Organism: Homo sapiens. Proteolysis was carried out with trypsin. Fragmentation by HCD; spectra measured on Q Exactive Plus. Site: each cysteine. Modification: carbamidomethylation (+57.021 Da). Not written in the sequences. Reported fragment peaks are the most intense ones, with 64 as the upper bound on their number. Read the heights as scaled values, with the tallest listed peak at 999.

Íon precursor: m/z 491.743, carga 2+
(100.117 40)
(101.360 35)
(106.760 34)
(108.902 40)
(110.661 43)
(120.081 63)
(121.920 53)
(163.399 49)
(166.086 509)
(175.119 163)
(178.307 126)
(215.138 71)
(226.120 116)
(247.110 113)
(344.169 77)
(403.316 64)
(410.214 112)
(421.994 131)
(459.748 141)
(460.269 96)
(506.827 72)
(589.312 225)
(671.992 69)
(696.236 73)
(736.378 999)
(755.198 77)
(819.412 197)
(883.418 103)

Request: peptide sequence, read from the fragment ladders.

For the precursor at m/z 491.743 in charge state 2+, the neutral mass is 981.471 Da.

y ions read from the C-terminal end; the starting point is water plus a proton (19.018):
y1 175.119: +156.101 = R
y3 460.269: +285.150 = maybe E + R, or V + W; order not shown
y4 589.312: +129.043 = E
y5 736.378: +147.066 = F
y6 883.418: +147.040 = M(+15.99)
Last y ion to MH+: 99.06 = V

Sequence with mass gaps: VM(ox)FE{285.150}R.

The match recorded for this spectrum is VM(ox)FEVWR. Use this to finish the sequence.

The gap of 285.150 is VW, calculated 285.148.
The peptide's calculated mass is 981.474 Da.

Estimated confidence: very high
Fragment ions: 175.119 y1 | 460.269 y3 | 589.312 y4 | 736.378 y5 | 883.418 y6 | 247.110 b2 | 344.169 y2-NH3 | 819.412 y6-CH4SO | 459.748 p-CH4SO²⁺ | 120.081 F immonium